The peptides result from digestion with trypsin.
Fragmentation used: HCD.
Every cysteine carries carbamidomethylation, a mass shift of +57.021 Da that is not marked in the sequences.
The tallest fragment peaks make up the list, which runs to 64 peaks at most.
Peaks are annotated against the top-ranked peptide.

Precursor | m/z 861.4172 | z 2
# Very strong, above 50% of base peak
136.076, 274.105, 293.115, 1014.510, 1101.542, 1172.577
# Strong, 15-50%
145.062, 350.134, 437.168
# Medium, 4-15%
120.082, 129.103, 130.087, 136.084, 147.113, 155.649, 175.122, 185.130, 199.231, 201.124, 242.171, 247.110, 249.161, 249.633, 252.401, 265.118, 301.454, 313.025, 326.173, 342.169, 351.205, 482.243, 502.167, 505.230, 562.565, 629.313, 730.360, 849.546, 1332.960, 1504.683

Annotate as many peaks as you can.
y1 +K 147.113; y3 +GF 351.205; y4 +M 482.243; y5 +F 629.313; y6 +T 730.360; y9 +GQV 1014.510; y10 +S 1101.542; y11 +A 1172.577; b2 +SG 145.062; b3 +E 274.105; b4 +Y 437.168; y1-H2O 129.103; y1-NH3 130.087; int. IA 185.130; int. VT 201.124; int. EY-CO 265.118; int. EY 293.115; int. GEY 350.134; imm(F) 120.082; imm(Y) 136.076

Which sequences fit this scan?
SGEYIASGQVTFMGFK [99%]

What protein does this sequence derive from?
Cilia- and flagella-associated protein 52 (CFAP52, Q8N1V2), residues 75 to 90.